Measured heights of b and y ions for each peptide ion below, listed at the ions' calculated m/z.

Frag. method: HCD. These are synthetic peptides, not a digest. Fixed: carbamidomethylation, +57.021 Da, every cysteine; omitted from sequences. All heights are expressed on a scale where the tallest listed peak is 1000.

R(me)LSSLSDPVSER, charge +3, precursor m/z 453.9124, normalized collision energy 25
1) 175.1190 | 70 <y(1)>
2) 294.1610 | 1000 <y(5)(2+)>
3) 304.1616 | 20 <y(2)>
4) 329.6978 | 60 <b(6)(2+)>
5) 351.6745 | 60 <y(6)(2+)>
6) 371.2401 | 20 <b(3)>
7) 387.2112 | 20 <b(7)(2+)>
8) 391.1936 | 470 <y(3)>
9) 435.7376 | 50 <b(8)(2+)>
10) 458.2722 | 480 <b(4)>
11) 490.2620 | 280 <y(4)>
12) 571.3562 | 360 <b(5)>
13) 587.3148 | 940 <y(5)>
14) 658.3882 | 180 <b(6)>
15) 702.3417 | 100 <y(6)>
16) 773.4152 | 650 <b(7)>
17) 789.3737 | 100 <y(7)>

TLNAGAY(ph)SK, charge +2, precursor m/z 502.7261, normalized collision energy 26
1) 147.1128 | 10 <y(1)>
2) 215.1390 | 390 <b(2)>
3) 234.1448 | 20 <y(2)>
4) 329.1819 | 130 <b(3)>
5) 338.6387 | 20 <y(6)(2+)>
6) 395.6602 | 90 <y(7)(2+)>
7) 400.2191 | 70 <b(4)>
8) 452.2022 | 40 <y(8)(2+)>
9) 477.1745 | 80 <y(3)>
10) 548.2116 | 70 <y(4)>
11) 605.2331 | 530 <y(5)>
12) 676.2702 | 320 <y(6)>
13) 790.3131 | 1000 <y(7)>
14) 903.3972 | 20 <y(8)>

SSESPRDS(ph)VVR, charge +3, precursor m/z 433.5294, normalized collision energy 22
1) 175.0713 | 350 <b(2)>
2) 175.1190 | 50 <y(1)>
3) 274.1874 | 20 <y(2)>
4) 304.1139 | 20 <b(3)>
5) 373.2558 | 30 <y(3)>
6) 391.1460 | 30 <b(4)>
7) 454.7211 | 350 <y(7)(2+)>
8) 498.2371 | 710 <y(8)(2+)>
9) 562.7584 | 1000 <y(9)(2+)>
10) 606.2744 | 480 <y(10)(2+)>

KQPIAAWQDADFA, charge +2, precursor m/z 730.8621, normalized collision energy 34
1) 237.1234 | 1000 <y(2)>
2) 257.1608 | 400 <b(2)>
3) 352.1503 | 50 <y(3)>
4) 354.2136 | 90 <b(3)>
5) 398.2292 | 70 <b(7)(2+)>
6) 467.2976 | 350 <b(4)>
7) 519.7720 | 40 <b(9)(2+)>
8) 538.3348 | 260 <b(5)>
9) 609.3719 | 680 <b(6)>
10) 795.4512 | 370 <b(7)>
11) 923.5098 | 120 <b(8)>
12) 1038.5367 | 130 <b(9)>
13) 1109.5739 | 50 <b(10)>
14) 1224.6007 | 540 <b(11)>

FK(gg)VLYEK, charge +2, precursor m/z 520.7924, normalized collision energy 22
1) 147.1128 | 240 <y(1)>
2) 276.1554 | 170 <y(2)>
3) 390.2136 | 410 <b(2)>
4) 439.2187 | 360 <y(3)>
5) 447.2582 | 110 <y(6)(2+)>
6) 489.2820 | 170 <b(3)>
7) 552.3028 | 290 <y(4)>
8) 602.3660 | 230 <b(4)>
9) 651.3712 | 1000 <y(5)>
10) 765.4294 | 150 <b(5)>
11) 893.5091 | 90 <y(6)>
12) 894.4720 | 310 <b(6)>

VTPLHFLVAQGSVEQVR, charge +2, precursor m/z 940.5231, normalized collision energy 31
1) 175.1190 | 190 <y(1)>
2) 201.1234 | 60 <b(2)>
3) 402.2459 | 100 <y(3)>
4) 411.2602 | 30 <b(4)>
5) 531.2885 | 40 <y(4)>
6) 548.3191 | 210 <b(5)>
7) 630.3569 | 30 <y(5)>
8) 695.3875 | 200 <b(6)>
9) 717.3890 | 40 <y(6)>
10) 735.3966 | 660 <y(13)(2+)>
11) 774.4105 | 390 <y(7)>
12) 808.4716 | 130 <b(7)>
13) 840.4650 | 610 <y(15)(2+)>
14) 890.9888 | 100 <y(16)(2+)>
15) 902.4690 | 300 <y(8)>
16) 907.5400 | 140 <b(8)>
17) 973.5061 | 1000 <y(9)>
18) 978.5771 | 40 <b(9)>
19) 1072.5746 | 750 <y(10)>
20) 1185.6586 | 850 <y(11)>
21) 1332.7271 | 910 <y(12)>
22) 1469.7859 | 320 <y(13)>
23) 1679.9227 | 40 <y(15)>

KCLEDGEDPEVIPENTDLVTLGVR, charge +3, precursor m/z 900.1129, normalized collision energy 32
1) 175.1190 | 214 <y(1)>
2) 331.2088 | 155 <y(3)>
3) 444.2929 | 95 <y(4)>
4) 474.1924 | 48 <b(8)(2+)>
5) 522.7188 | 119 <b(9)(2+)>
6) 531.2595 | 60 <b(4)>
7) 545.3406 | 310 <y(5)>
8) 587.2401 | 131 <b(10)(2+)>
9) 636.7743 | 71 <b(11)(2+)>
10) 644.4090 | 214 <y(6)>
11) 646.2865 | 155 <b(5)>
12) 657.3566 | 786 <y(12)(2+)>
13) 713.8986 | 119 <y(13)(2+)>
14) 757.4930 | 298 <y(7)>
15) 832.3505 | 131 <b(7)>
16) 872.5200 | 179 <y(8)>
17) 947.3775 | 643 <b(8)>
18) 973.5677 | 155 <y(9)>
19) 1087.6106 | 298 <y(10)>
20) 1173.4729 | 417 <b(10)>
21) 1216.6532 | 119 <y(11)>
22) 1272.5413 | 286 <b(11)>
23) 1313.7059 | 1000 <y(12)>
24) 1385.6254 | 155 <b(12)>
25) 1426.7900 | 48 <y(13)>

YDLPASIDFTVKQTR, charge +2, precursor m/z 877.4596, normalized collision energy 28
1) 175.1190 | 36 <y(1)>
2) 276.1666 | 18 <y(2)>
3) 279.0975 | 127 <b(2)>
4) 392.1816 | 55 <b(3)>
5) 404.2252 | 36 <y(3)>
6) 532.3202 | 55 <y(4)>
7) 597.8275 | 73 <y(10)(2+)>
8) 631.3886 | 18 <y(5)>
9) 633.3461 | 36 <y(11)(2+)>
10) 647.3035 | 36 <b(6)>
11) 681.8724 | 1000 <y(12)(2+)>
12) 732.4363 | 55 <y(6)>
13) 738.4145 | 345 <y(13)(2+)>
14) 879.5047 | 109 <y(7)>
15) 994.5316 | 218 <y(8)>
16) 1107.6157 | 91 <y(9)>
17) 1194.6477 | 109 <y(10)>
18) 1265.6848 | 73 <y(11)>
19) 1362.7375 | 236 <y(12)>

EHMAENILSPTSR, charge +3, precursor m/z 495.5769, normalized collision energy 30
1) 175.1190 | 50 <y(1)>
2) 230.6293 | 200 <y(4)(2+)>
3) 262.1510 | 20 <y(2)>
4) 267.1088 | 80 <b(2)>
5) 274.1454 | 50 <y(5)(2+)>
6) 356.6396 | 20 <b(6)(2+)>
7) 363.1987 | 70 <y(3)>
8) 398.1493 | 80 <b(3)>
9) 413.1816 | 20 <b(7)(2+)>
10) 460.2514 | 480 <y(4)>
11) 469.1864 | 60 <b(4)>
12) 513.2397 | 20 <b(9)(2+)>
13) 547.2834 | 1000 <y(5)>
14) 598.2289 | 100 <b(5)>
15) 660.3675 | 440 <y(6)>
16) 712.2719 | 600 <b(6)>
17) 825.3560 | 390 <b(7)>
18) 938.4400 | 20 <b(8)>

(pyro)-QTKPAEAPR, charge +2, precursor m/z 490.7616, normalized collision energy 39
1) 175.1190 | 50 <y(1)>
2) 255.1396 | 130 <b(5)(2+)>
3) 272.1717 | 70 <y(2)>
4) 320.6743 | 100 <y(6)(2+)>
5) 341.1819 | 20 <b(3)>
6) 343.2088 | 190 <y(3)>
7) 384.7218 | 30 <y(7)(2+)>
8) 438.2347 | 30 <b(4)>
9) 472.2514 | 120 <y(4)>
10) 543.2885 | 190 <y(5)>
11) 640.3413 | 1000 <y(6)>
12) 768.4363 | 20 <y(7)>